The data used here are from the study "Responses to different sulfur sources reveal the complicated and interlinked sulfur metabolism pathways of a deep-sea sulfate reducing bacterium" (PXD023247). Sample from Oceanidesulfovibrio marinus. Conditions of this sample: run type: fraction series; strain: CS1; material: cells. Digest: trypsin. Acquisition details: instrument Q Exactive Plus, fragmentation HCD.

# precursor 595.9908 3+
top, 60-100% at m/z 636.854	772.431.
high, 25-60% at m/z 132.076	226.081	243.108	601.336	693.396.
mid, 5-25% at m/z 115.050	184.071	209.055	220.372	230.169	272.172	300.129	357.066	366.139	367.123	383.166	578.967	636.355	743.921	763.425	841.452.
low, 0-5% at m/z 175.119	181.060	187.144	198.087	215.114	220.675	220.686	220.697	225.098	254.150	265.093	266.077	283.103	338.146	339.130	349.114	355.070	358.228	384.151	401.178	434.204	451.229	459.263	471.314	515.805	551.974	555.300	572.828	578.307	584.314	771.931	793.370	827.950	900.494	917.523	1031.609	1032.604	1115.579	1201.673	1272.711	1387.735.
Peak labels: y1 175.119 | a2 215.114 | b2-H2O 225.098 | b2-NH3 226.081 | cleaved tag 230.169 | b2 243.108 | y2 272.172 | b3-NH3 283.103 | b3 300.129 | b4-H2O 383.166 | b4-NH3 384.151 | b4 401.178 | y5++ 459.263 | y6++ 515.805 | y7++ 572.828 | y8++ 601.336 | y9++ 636.854 | y10++ 693.396 | y11++ 743.921 | y12-H2O++ 763.425 | y12++ 772.431 | y13-NH3++ 827.950 | y5-NH3 900.494 | y5 917.523 | y8 1201.673 | y9 1272.711
Proposed peptide: NQGTIAGNIC[+57.0215]QK[+229.1629]PR
Probability correct: 99%
PTMs: carbamidomethylation on C10 and a TMT 6/10/11-plex tag on K12
Elemental formula: C71[13C]4H129N24[15N]O23S
Error: -0.7 ppm
Protein: Xanthine dehydrogenase family protein subunit M (DQK91_14280, A0A6P1ZIL5)
Measured neutral mass: 1784.951 Da
Residues the ladder does not order: N1-Q2, C10-K12